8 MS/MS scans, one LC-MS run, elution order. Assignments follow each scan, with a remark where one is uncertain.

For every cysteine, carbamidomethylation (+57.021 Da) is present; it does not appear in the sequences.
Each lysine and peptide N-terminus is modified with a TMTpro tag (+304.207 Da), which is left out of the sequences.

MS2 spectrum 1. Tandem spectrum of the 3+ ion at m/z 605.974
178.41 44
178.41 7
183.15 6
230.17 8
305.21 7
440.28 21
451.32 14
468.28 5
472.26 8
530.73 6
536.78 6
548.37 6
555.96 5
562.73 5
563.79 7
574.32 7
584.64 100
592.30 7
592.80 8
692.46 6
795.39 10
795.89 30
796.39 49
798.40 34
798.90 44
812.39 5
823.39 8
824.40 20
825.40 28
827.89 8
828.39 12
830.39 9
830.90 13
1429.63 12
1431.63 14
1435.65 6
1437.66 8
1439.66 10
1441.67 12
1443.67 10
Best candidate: YM[+15.9949]EENDQLK and a sodium ion in place of a proton (+21.982 Da), position not fixed by the fragments
ID confidence: low
Fragment matches: 305.21 cleaved tag | 440.28 a1 | 451.32 y1 | 468.28 b1 | 472.26 y5^2 | 536.78 y6^2 | 584.64 prec-CH4SO^3 | 592.30 y7-H2O^2 | 592.80 y7-H2O^2 isotope | 692.46 y3

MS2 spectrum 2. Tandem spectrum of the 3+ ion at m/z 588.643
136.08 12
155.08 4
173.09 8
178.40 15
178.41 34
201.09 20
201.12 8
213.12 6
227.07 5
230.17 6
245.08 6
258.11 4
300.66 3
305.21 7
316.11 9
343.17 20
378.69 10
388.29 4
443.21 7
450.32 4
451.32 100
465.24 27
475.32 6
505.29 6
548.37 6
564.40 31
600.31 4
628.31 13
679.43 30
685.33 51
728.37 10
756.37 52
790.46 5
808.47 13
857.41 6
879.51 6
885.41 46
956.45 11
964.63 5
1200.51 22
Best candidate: CYGAEAEDIK
ID confidence: high
Formula: C64[13C]14H124N14[15N]4O25S
Theoretical neutral mass: 1762.9057 Da
Protein match: Endoplasmic reticulum-Golgi intermediate compartment protein 3 (ERGIC3, Q9Y282)
Fragment matches: 136.08 immonium Y | 173.09 int AE-CO | 201.09 int AE | 227.07 int ED-H2O | 245.08 int ED | 258.11 int GAE | 305.21 cleaved tag | 316.11 int AED | 451.32 y1 | 465.24 b1 | 564.40 y2 | 600.31 a2 | 628.31 b2 | 679.43 y3 | 685.33 b3 | 728.37 a4 | 756.37 b4 | 790.46 y4-H2O | 808.47 y4 | 857.41 a5 | 879.51 y5 | 885.41 b5 | 956.45 b6 | 1200.51 b8

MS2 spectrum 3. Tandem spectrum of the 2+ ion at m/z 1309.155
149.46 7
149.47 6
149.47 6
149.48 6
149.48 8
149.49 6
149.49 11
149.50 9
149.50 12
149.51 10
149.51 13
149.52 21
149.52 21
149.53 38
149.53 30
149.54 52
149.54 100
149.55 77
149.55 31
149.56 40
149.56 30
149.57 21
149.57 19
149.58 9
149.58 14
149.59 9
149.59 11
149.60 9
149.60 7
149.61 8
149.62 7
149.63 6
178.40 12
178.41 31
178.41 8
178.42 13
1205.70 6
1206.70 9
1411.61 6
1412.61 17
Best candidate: GGPPCKPPAPEDEDEAWR isolated at M+1
ID confidence: low
Fragment matches: 1205.70 b6 | 1206.70 b6 isotope | 1411.61 y12 | 1412.61 y12 isotope

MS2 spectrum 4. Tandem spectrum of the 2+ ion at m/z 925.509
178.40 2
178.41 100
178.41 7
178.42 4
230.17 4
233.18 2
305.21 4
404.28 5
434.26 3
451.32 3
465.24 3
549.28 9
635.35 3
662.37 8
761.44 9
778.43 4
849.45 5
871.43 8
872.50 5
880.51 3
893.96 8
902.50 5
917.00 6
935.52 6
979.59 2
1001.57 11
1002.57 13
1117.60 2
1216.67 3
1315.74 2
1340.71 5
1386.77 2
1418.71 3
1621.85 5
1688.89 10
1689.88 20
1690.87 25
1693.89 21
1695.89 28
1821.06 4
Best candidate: CAVVDVPFGGAK with a sodium ion in place of a proton (+21.982 Da); the site is not settled
ID confidence: low
Fragment matches: 305.21 cleaved tag | 451.32 y1 | 465.24 b1 | 635.35 b3 | 871.43 b5 | 917.00 prec-NH3^2 | 979.59 y7

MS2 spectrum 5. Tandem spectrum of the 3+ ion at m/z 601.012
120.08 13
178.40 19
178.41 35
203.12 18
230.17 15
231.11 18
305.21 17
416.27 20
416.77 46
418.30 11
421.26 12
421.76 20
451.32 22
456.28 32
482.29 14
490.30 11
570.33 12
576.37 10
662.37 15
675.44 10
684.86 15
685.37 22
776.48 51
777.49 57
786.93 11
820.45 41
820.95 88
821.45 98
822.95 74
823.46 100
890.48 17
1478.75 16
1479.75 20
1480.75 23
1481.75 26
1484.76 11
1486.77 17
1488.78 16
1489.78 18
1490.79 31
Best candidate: unidentified

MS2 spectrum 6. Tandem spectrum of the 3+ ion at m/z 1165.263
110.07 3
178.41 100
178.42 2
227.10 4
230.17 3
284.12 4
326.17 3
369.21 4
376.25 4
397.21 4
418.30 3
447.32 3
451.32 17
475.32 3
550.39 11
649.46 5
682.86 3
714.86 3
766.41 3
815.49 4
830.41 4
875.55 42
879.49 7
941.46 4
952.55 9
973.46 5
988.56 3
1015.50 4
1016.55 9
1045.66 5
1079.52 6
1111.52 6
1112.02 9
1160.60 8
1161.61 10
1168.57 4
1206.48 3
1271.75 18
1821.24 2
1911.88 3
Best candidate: AVM[+15.9949]SGIHPAEDTEGTEFEPEGLPEVVK isolated at M+1
ID confidence: high
Formula: C141[13C]14H244N32[15N]4O52S
Theoretical neutral mass: 3491.7627 Da
Protein match: Centromere protein F (CENPF, P49454)
Fragment matches: 110.07 immonium H | 227.10 int EP | 284.12 int PEG | 326.17 int PEV | 376.25 b1 | 397.21 int PEGL | 447.32 a2 | 451.32 y1 | 475.32 b2 | 550.39 y2 | 649.46 y3 | 714.86 b11^2 | 766.41 b5 | 815.49 b6-CH4SO | 875.55 y5 | 879.49 b6 | 952.55 b7-CH4SO | 973.46 b16^2 | 988.56 a7 | 1016.55 b7 | 1045.66 y7 | 1111.52 b18^2 | 1112.02 b18^2 isotope | 1271.75 y9

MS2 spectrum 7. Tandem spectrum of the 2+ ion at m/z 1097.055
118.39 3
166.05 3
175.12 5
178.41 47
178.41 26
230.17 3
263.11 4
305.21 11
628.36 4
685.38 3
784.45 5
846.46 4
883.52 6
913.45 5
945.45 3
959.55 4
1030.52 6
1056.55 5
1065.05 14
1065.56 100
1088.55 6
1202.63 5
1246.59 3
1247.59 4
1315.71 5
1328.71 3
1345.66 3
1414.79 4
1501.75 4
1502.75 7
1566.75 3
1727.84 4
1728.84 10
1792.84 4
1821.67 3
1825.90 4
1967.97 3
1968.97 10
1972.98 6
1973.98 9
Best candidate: PPEGVVSEVEM[+15.9949]LSSQER
ID confidence: fairly high
Formula: C86[13C]7H154N22[15N]2O34S
Theoretical neutral mass: 2192.0956 Da
Protein match: A-kinase anchor protein 12 (AKAP12, Q02952)
Fragment matches: 175.12 y1 | 305.21 cleaved tag | 628.36 b3 | 685.38 b4 | 784.45 b5 | 883.52 b6 | 1030.52 y9-CH4SO | 1065.05 prec-CH4SO^2 | 1088.55 prec-NH3^2 | 1246.59 y11-CH4SO | 1247.59 y11-CH4SO isotope | 1345.66 y12-CH4SO | 1501.75 y14-CH4SO | 1502.75 y14-CH4SO isotope | 1727.84 y16-CH4SO

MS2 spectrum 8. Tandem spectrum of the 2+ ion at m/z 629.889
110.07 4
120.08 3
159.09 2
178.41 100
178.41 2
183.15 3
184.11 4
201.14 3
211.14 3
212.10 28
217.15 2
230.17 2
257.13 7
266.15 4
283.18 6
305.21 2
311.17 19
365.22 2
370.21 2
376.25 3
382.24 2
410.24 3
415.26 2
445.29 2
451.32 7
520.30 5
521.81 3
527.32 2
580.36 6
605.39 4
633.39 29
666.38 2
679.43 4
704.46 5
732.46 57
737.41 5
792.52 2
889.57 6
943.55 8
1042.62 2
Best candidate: ASGLVPNVVV
ID confidence: high
Formula: C51[13C]7H100N12[15N]2O16
Theoretical neutral mass: 1257.7617 Da
Protein match: Monofunctional C1-tetrahydrofolate synthase, mitochondrial (MTHFD1L, Q6UB35)
Fragment matches: 217.15 y2 | 305.21 cleaved tag | 311.17 int VPN | 376.25 b1 | 410.24 int VPNV | 520.30 b3 | 527.32 y5 | 605.39 a4 | 633.39 b4 | 704.46 a5 | 732.46 b5 | 943.55 b7 | 1042.62 b8

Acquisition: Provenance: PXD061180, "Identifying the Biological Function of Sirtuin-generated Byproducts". Sample: Homo sapiens. Sample conditions: strain: HCT116; material: cell lysate; extract: soluble fraction after 48-58 °C heat gradient; multiplexed treatments: water control, O-acetyl-ADP-ribose, ADP-ribose, nicotinamide, NAD, AMP (1 mM each). The digestion used trypsin. Peptides were fragmented with HCD and the spectra were recorded on Orbitrap Fusion Lumos.